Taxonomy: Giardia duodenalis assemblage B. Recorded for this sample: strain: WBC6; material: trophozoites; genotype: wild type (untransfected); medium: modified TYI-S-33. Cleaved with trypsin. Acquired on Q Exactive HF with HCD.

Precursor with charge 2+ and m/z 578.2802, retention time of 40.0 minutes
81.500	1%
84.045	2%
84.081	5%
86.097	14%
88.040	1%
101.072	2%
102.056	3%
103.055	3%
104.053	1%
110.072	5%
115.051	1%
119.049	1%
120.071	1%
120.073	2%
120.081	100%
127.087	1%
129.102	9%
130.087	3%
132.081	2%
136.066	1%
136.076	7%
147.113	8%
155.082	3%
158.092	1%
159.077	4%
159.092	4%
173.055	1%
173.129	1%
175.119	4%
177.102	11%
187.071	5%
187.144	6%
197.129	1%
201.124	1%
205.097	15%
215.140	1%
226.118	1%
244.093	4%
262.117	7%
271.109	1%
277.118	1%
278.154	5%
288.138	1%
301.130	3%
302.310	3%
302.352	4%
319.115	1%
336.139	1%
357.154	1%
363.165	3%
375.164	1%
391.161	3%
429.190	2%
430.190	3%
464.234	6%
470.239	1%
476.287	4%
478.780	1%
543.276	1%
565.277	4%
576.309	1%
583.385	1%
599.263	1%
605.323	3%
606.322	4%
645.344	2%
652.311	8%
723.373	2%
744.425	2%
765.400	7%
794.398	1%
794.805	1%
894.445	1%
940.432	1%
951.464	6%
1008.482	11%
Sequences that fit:
* FGGELSTWMK: confident
Calculated monoisotopic mass: 1154.5430 Da
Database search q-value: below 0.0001
Measured neutral mass: 1154.546 Da
Peak assignments:
mz,ion
147.113,y1
278.154,y2
464.234,y3
565.277,y4
652.311,y5
765.400,y6
894.445,y7
951.464,y8
1008.482,y9
205.097,b2
262.117,b3
391.161,b4
129.102,y1-18
130.087,y1-17
177.102,a2
363.165,a4
115.051,int GG
159.077,int GE-28
173.129,int LS-28
187.071,int GE
201.124,int LS
244.093,int GGE
357.154,int STW-18
375.164,int STW
84.045,immonium E-18
84.081,immonium K-17
86.097,immonium L/I
102.056,immonium E
104.053,immonium M
120.081,immonium F
159.092,immonium W